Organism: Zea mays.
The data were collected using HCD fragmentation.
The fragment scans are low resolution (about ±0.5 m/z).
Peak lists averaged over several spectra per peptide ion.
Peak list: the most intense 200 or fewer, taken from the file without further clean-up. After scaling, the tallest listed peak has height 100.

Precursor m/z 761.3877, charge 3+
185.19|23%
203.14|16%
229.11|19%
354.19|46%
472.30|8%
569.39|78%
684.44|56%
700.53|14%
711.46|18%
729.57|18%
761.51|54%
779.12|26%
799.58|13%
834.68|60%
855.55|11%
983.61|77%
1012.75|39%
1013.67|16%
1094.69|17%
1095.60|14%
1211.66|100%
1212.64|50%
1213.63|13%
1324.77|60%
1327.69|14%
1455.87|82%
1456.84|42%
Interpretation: EELENLVMLVELWDEHRK (prob. 90%)
Modifications: none
Molecular formula: C101H160N26O32S
Monoisotopic mass: 2281.1413 Da
Residues whose order the peaks leave open: L3-N5, L6-V7, V10-E11, L12-W13, E15-K18
Fragment matches:
569.39 y4
684.44 y5
983.61 y7
1211.66 y9
1324.77 y10
1455.87 y11
834.68 y13 2+
1012.75 y16 2+
1094.69 y8-H2O
354.19 b3-H2O
711.46 b6-NH3
799.58 a7
1212.64 y9 isotope
1456.84 y11 isotope